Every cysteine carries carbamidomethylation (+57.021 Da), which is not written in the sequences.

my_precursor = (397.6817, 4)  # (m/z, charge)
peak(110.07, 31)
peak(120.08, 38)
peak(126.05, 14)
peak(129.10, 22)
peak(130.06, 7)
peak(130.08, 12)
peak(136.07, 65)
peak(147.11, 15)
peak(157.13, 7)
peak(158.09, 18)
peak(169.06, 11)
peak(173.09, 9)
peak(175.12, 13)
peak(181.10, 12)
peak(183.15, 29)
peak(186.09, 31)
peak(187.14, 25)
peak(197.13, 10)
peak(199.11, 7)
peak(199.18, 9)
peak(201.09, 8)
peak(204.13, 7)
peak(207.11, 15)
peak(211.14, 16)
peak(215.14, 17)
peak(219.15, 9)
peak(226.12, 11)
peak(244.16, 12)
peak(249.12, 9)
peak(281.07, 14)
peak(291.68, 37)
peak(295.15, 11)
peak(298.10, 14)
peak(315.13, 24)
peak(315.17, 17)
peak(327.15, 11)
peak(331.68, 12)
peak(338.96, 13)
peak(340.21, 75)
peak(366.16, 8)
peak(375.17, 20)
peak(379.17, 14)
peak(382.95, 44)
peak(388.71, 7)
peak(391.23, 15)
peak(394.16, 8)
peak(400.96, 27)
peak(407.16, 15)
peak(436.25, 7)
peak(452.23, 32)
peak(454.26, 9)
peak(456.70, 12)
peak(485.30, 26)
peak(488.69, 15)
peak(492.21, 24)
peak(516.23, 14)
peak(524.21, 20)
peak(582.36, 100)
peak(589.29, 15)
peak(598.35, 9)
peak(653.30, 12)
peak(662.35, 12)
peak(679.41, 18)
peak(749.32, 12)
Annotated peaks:
110.07: immonium H
136.07: immonium Y
158.09: a2
169.06: b2-NH3
175.12: y1
186.09: b2
295.15: y5-CH4SO++
315.13: b3
315.17: y3-CH4SO
327.15: y5++
375.17: y6-CH4SO++
379.17: y3
407.16: y6++
452.23: y4-CH4SO
456.70: y7-CH4SO++
488.69: y7++
492.21: y8-CH4SO++
516.23: y4
524.21: y8++
589.29: y5-CH4SO
749.32: y6-CH4SO
Candidate: NAEIIAYCHHGM[Oxidation]R (confidence 99%)
Formula: C66H102N22O20S2
Monoisotopic mass: 1586.7082 Da
Bond coverage: 9 of 12
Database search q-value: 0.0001
Species: Nitrospira moscoviensis
Observed mass: 1586.698 Da
Order taken from the database: N1-A2, G11-M12

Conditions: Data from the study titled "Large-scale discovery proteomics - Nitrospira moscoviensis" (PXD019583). The sample under study is from Nitrospira moscoviensis. Sample details: run type: fraction series; strain: M-1; genome: NZ_CP011801.1; material: cells; medium: NOB mineral salts medium with nitrite; setting: membrane bioreactor, steady state; extract: soluble protein fraction, high pH reversed-phase fractionated; fraction: high pH fraction 4. Proteolytic enzyme: trypsin. Measurements were performed with Q Exactive as the instrument.